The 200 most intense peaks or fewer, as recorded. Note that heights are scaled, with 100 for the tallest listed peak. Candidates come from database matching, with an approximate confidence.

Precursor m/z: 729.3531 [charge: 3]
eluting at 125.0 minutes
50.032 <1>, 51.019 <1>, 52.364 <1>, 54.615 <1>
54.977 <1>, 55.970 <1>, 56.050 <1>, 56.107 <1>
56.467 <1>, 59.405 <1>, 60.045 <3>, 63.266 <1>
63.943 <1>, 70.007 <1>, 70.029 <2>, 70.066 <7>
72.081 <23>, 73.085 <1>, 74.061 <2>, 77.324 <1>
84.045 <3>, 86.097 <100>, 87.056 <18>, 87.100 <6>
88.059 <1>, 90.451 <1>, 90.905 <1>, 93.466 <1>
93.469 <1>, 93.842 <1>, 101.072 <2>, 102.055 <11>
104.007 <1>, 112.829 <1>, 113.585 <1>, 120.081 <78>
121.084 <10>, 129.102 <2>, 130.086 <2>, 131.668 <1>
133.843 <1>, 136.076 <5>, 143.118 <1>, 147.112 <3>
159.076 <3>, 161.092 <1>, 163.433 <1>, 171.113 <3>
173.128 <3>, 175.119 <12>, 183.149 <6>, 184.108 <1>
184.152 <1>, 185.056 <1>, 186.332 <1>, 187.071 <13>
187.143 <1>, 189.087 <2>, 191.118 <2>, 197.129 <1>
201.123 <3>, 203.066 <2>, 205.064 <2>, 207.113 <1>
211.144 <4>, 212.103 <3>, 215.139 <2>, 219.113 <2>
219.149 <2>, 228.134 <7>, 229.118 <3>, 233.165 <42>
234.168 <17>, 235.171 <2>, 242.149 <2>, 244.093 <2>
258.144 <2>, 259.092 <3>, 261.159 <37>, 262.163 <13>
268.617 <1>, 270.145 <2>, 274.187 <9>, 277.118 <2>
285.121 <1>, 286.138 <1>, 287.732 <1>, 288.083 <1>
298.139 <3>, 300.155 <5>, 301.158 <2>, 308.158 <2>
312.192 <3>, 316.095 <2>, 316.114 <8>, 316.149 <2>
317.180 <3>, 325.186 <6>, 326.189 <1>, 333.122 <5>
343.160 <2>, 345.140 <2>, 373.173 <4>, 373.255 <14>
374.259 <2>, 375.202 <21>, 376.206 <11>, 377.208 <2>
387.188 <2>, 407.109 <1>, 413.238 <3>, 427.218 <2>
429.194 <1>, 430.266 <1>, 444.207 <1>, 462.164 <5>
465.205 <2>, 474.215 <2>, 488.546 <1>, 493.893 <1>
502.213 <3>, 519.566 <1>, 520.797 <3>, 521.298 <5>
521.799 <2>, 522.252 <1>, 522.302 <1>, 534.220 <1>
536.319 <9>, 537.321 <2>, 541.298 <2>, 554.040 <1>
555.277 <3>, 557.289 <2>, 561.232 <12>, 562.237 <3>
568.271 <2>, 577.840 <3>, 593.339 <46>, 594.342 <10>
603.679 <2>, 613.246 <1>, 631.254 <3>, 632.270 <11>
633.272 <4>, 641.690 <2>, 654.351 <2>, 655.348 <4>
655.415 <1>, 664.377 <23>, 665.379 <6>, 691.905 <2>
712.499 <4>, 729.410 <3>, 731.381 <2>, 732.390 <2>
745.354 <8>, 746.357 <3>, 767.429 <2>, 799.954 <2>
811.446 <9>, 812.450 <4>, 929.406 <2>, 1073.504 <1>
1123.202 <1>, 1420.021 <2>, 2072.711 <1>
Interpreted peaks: 175.12 y1 +R, 274.19 y2 +V, 373.26 y3 +V, 536.32 y4 +Y, 593.34 y5 +G, 664.38 y6 +A, 811.45 y7 +F, 205.06 b2 +M(+15.99)G, 333.12 b3 +Q, 462.16 b4 +E, 561.23 b5 +V, 632.27 b6 +A, 745.35 b7 +I, 316.10 b3-NH3, 568.27 b6-CH4SO, 929.41 b9-H2O, 143.12 internal-VA-CO, 159.08 internal-GE-CO, 171.11 internal-VA, 173.13 internal-SL-CO, 185.06 internal-DS-H2O, 187.07 internal-GE, 191.12 internal-FA-CO, 201.12 internal-SL, 203.07 internal-DS, 219.11 internal-FA, 229.12 internal-EV, 258.14 internal-SLG, 259.09 internal-EE, 277.12 internal-EF, 298.14 internal-IDS-H2O, 300.16 internal-EVA, 316.11 internal-GEE, 316.15 internal-IDS, 373.17 internal-DSLG, 387.19 internal-AIDS, 413.24 internal-EVAI, 429.19 internal-LGEE, 60.05 imm S, 72.08 imm V, 84.05 imm E-H2O, 86.10 imm L/I, 101.07 imm Q, 102.06 imm E, 120.08 imm F, 136.08 imm Y, 73.09 imm V M+1, 87.10 imm L/I M+1, 121.08 imm F M+1, 301.16 internal-EVA M+1, 374.26 y3 M+1, 537.32 y4 M+1, 562.24 b5 M+1, 594.34 y5 M+1, 633.27 b6 M+1, 665.38 y6 M+1, 746.36 b7 M+1, 812.45 y7 M+1
Putative IDs:
* M(+15.99)GQEVAIDSLGEEFAGYVVR: near certain
Modifications: oxidation on M1; Calculated monoisotopic mass: 2185.0361 Da; Precursor mass error: +0.6 ppm; Cleavages seen: 13 of 19; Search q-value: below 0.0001; Protein: 40S ribosomal protein S6 (CNAG_01152, J9VL75); Protein positions: 32-51; Taxon: Cryptococcus neoformans

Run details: Derived from Cryptococcus neoformans VNI. Experimental condition: strain: clinical isolate 2807 (VNI); material: cytoplasmic protein extract of yeast cells; medium: minimal medium. The digest was prepared with trypsin. These spectra were measured on Q Exactive HF.